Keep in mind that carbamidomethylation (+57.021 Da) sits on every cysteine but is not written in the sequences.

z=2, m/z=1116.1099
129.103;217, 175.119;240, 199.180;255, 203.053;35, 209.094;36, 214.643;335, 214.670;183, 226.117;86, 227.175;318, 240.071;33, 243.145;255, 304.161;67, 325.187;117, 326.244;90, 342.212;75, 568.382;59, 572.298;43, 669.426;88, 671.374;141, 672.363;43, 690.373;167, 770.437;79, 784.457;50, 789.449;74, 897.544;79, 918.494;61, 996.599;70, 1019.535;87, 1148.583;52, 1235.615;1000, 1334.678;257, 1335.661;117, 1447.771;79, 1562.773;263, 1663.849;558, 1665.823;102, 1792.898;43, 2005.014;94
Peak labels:
175.119 → y1
199.180 → a2
227.175 → b2
243.145 → NK internal
304.161 → y2
326.244 → b3
342.212 → VNK internal
568.382 → b5
669.426 → b6
672.363 → y6-H2O
690.373 → y6
784.457 → b7
789.449 → y7
897.544 → b8
918.494 → y8
996.599 → b9
1019.535 → y9
1148.583 → y10
1235.615 → y11
1334.678 → y12
1447.771 → y13
1562.773 → y14
1663.849 → y15
2005.014 → y18
Peptide: IIVNKTDLVSETEVSSLVER
Estimated confidence: 99%
Mods: none
Formula: C96H167N25O35
Calculated monoisotopic mass: 2230.2056 Da
Species: Brachypodium distachyon
Precursor neutral mass: 2230.205 Da

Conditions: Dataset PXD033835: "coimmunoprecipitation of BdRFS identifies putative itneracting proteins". The sample analysed here came from Brachypodium distachyon. Sample conditions: material: leaf; health: healthy; extract: co-immunoprecipitation eluate, in-gel trypsin digest. Enzyme: trypsin. Spectrometer: Q Exactive HF. Multiply charged fragments may be listed at their singly charged m/z, since the data were charge-deconvoluted.